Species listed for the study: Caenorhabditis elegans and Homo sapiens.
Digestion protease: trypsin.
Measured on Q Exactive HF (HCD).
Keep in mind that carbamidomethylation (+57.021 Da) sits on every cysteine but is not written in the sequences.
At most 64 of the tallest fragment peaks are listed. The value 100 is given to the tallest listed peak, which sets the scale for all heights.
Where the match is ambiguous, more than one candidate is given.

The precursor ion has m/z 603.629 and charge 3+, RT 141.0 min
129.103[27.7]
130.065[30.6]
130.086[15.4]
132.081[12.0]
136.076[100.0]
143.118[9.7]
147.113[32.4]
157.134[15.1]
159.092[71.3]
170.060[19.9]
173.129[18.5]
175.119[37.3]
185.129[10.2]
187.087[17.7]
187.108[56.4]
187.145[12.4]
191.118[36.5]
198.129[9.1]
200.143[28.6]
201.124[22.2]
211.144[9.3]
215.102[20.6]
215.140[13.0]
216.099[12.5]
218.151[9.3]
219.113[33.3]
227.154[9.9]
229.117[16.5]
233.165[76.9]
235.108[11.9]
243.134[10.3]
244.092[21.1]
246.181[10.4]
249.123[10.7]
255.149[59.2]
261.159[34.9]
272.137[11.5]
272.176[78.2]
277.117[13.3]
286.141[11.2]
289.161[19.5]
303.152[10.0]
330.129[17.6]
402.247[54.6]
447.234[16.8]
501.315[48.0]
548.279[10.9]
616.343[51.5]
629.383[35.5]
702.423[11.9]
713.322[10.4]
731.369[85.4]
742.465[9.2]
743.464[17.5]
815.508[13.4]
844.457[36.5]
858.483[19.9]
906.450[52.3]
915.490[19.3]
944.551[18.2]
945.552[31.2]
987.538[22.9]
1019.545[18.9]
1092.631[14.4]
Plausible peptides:
- GTNESLEYALDDVINR, probability 99%
Modifications: none
Calculated mass: 1807.8588 Da
Bond coverage: 8 of 15
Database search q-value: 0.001
Protein match: Guanosine-3',5'-bis(diphosphate) 3'-pyrophosphohydrolase MESH1 (CELE_ZK909.3, O18307)
Protein positions: 211-226
Organism: Caenorhabditis elegans
Neutral mass: 1807.865 Da
Order taken from the database: G1-Y8
Fragment assignments: 136.08 is imm Y, 175.12 is y1, 272.14 is y2-NH3, 289.16 is y2, 330.13 is internal DDV, 402.25 is y3, 501.32 is y4, 616.34 is y5, 731.37 is y6, 844.46 is y7, 915.49 is y8